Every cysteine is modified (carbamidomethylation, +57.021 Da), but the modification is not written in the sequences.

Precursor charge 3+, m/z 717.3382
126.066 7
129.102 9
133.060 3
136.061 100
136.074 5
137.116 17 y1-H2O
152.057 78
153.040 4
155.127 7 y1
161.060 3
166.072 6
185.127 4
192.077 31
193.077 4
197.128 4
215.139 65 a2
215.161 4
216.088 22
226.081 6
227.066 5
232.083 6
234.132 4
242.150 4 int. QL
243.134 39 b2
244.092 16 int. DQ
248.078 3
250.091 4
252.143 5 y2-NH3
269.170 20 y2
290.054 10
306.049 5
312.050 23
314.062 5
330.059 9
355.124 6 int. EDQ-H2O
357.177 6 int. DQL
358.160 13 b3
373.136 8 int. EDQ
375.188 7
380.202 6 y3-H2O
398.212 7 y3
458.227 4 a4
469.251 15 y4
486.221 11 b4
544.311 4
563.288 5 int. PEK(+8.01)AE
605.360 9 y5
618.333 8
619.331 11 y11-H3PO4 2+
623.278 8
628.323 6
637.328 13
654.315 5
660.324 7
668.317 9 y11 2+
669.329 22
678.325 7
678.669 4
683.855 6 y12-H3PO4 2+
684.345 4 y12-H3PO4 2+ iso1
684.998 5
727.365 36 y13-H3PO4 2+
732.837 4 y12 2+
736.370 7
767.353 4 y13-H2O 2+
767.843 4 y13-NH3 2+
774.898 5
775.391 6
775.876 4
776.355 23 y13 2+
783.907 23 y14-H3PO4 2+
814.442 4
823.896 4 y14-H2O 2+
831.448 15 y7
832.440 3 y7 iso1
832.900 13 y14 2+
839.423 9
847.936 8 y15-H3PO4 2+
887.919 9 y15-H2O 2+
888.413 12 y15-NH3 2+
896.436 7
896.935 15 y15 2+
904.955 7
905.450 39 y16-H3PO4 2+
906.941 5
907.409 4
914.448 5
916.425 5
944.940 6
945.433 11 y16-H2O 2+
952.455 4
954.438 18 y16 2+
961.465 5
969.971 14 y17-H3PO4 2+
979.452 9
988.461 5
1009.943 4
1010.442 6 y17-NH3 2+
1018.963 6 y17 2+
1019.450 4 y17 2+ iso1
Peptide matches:
#1 LEDQLSEGR(+10.01)NS(+79.97)PEK(+8.01)AENK(+8.01): 0.99
PTMs: a heavy SILAC label on R9, phosphorylation on S11, a heavy SILAC label on K14 and a heavy SILAC label on K18; Intensity explained: 50%; Protein match: Zinc finger protein 318 (ZNF318, Q5VUA4); Measured neutral mass: 2148.993 Da; Order not fixed by the main ion series: G8-S11, P12-E13

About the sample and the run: Organism: Homo sapiens. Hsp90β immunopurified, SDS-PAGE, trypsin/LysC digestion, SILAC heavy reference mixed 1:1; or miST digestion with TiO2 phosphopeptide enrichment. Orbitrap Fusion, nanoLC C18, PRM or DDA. Instrument used: Orbitrap Fusion.